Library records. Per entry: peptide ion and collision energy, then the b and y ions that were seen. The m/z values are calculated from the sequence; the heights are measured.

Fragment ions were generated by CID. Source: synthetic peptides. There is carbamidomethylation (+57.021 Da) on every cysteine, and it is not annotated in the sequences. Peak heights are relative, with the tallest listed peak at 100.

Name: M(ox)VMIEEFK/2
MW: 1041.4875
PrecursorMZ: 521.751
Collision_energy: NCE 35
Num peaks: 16
147.1128 1 y1
247.1111 22 b2
294.1812 16 y2
333.1789 1 y5(2+)
378.1516 23 b3
398.6991 2 y6(2+)
423.2238 6 y3
448.2333 1 y7(2+)
491.2356 9 b4
552.2664 20 y4
620.2783 3 b5
665.3505 39 y5
749.3208 9 b6
796.3909 100 y6
895.4594 5 y7
896.3892 4 b7

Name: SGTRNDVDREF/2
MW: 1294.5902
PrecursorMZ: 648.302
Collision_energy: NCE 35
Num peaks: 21
246.1084 1 b3
295.1288 1 y2
365.6776 1 b7(2+)
402.2096 3 b4
423.1910 2 b8(2+)
451.2299 89 y3
501.2416 27 b9(2+)
516.2525 3 b5
525.7518 4 y8(2+)
565.7629 34 b10(2+)
566.2569 34 y4
576.2756 1 y9(2+)
604.7864 3 y10(2+)
631.2794 100 b6
665.3253 77 y5
730.3478 16 b7
780.3522 10 y6
845.3748 92 b8
894.3952 14 y7
1001.4759 2 b9
1151.5439 1 y9

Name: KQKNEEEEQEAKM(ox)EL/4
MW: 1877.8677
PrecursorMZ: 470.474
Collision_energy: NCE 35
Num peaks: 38
132.1019 1 y1
167.1044 1 b4(3+)
210.1186 1 b5(3+)
250.1530 1 b4(2+)
257.1608 1 b2
261.1445 1 y2
268.6411 1 y4(2+)
304.1596 1 y5(2+)
314.6743 1 b5(2+)
339.1612 1 b8(3+)
368.6809 1 y6(2+)
379.1956 1 b6(2+)
381.8474 3 b9(3+)
385.2558 1 b3
408.1799 1 y3
424.8616 7 b10(3+)
432.7102 1 y7(2+)
443.7169 1 b7(2+)
448.5406 4 b11(3+)
497.2315 1 y8(2+)
499.2987 1 b4
508.2382 2 b8(2+)
536.2748 4 y4
540.2507 1 b13(3+)
541.5787 1 y13(3+)
561.7528 1 y9(2+)
572.2675 7 b9(2+)
583.2650 100 b14(3+)
607.3120 4 y5
628.3413 1 b5
636.7888 5 b10(2+)
672.3073 1 b11(2+)
690.7954 1 y11(2+)
736.3546 4 y6
736.3548 4 b12(2+)
757.3839 1 b6
886.4265 1 b7
1015.4691 1 b8

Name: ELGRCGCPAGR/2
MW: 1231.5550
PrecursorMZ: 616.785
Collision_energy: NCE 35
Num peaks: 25
175.1190 3 y1
232.1404 5 y2
243.1339 2 b2
300.1554 1 b3
303.1775 2 y3
337.1580 1 b6(2+)
389.1602 3 y7(2+)
400.2303 41 y4
417.1733 5 b7(2+)
456.2565 13 b4
465.6996 2 b8(2+)
467.2107 6 y8(2+)
495.7215 13 y9(2+)
501.2182 5 b9(2+)
552.2635 100 y10(2+)
560.2609 15 y5
673.3086 5 b6
777.3130 31 y7
833.3393 14 b7
930.3920 7 b8
933.4142 1 y8
990.4356 2 y9
1001.4291 9 b9
1058.4506 15 b10
1103.5197 4 y10

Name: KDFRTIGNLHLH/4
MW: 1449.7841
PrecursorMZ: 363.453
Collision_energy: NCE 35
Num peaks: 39
136.0781 1 y3(3+)
156.0768 5 y1
173.7728 1 y4(3+)
183.1044 1 b4(3+)
203.6135 4 y3(2+)
216.7870 2 b5(3+)
230.7943 1 y6(3+)
244.1292 3 b2
254.4817 1 b6(3+)
260.1555 4 y4(2+)
269.1608 5 y2
273.4888 1 b7(3+)
302.1715 1 y8(3+)
317.1770 1 y5(2+)
324.6768 1 b5(2+)
345.6877 4 y6(2+)
349.1978 1 b9(3+)
394.8841 2 b10(3+)
403.2280 100 y10(3+)
406.2197 8 y3
409.7296 1 b7(2+)
432.5788 14 b11(3+)
441.5703 73 y11(3+)
452.7536 1 y8(2+)
466.7511 3 b8(2+)
519.3038 2 y4
523.2931 1 b9(2+)
530.8041 1 y9(2+)
547.2987 1 b4
591.8226 1 b10(2+)
604.3384 2 y10(2+)
633.3467 1 y5
648.3464 1 b5
648.3646 1 b11(2+)
661.8518 1 y11(2+)
690.3682 3 y6
761.4304 1 b6
803.4523 1 y7
818.4519 1 b7

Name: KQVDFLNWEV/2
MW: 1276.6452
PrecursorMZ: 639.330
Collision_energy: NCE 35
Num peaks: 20
247.1288 6 y2
257.1608 1 b2
356.2292 7 b3
366.2080 1 b6(2+)
423.2294 1 b7(2+)
433.2082 12 y3
471.2562 7 b4
516.2691 18 b8(2+)
547.2511 15 y4
580.7904 100 b9(2+)
618.3246 16 b5
660.3351 6 y5
731.4086 30 b6
807.4036 5 y6
845.4516 23 b7
922.4305 7 y7
1021.4989 2 y8
1031.5309 32 b8
1149.5575 1 y9
1160.5735 6 b9

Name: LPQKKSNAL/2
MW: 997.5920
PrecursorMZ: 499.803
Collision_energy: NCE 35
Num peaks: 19
203.1390 1 y2
211.1441 2 b2
234.1525 1 b4(2+)
298.2000 1 b5(2+)
317.1819 1 y3
339.2027 1 b3
394.7349 4 y7(2+)
398.7374 2 b7(2+)
404.2140 1 y4
443.2613 100 y8(2+)
467.2976 2 b4
532.3090 4 y5
595.3926 2 b5
660.4039 8 y6
682.4246 1 b6
788.4625 7 y7
796.4676 1 b7
867.5047 1 b8
885.5153 2 y8

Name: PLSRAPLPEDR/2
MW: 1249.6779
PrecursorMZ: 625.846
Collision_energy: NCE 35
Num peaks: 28
175.1190 3 y1
211.1441 2 b2
263.1608 1 b5(2+)
290.1459 46 y2
298.1761 6 b3
311.6872 2 b6(2+)
315.1663 1 y5(2+)
368.2292 1 b7(2+)
399.2112 1 y7(2+)
419.1885 2 y3
454.2773 17 b4
477.2618 3 y8(2+)
481.2769 3 b9(2+)
516.2413 16 y4
520.7778 4 y9(2+)
525.3143 12 b5
538.7904 5 b10(2+)
577.3198 4 y10(2+)
629.3253 1 y5
726.3781 31 y6
735.4512 35 b7
797.4152 29 y7
832.5040 3 b8
953.5163 1 y8
961.5466 100 b9
1040.5483 1 y9
1076.5735 83 b10
1153.6324 1 y10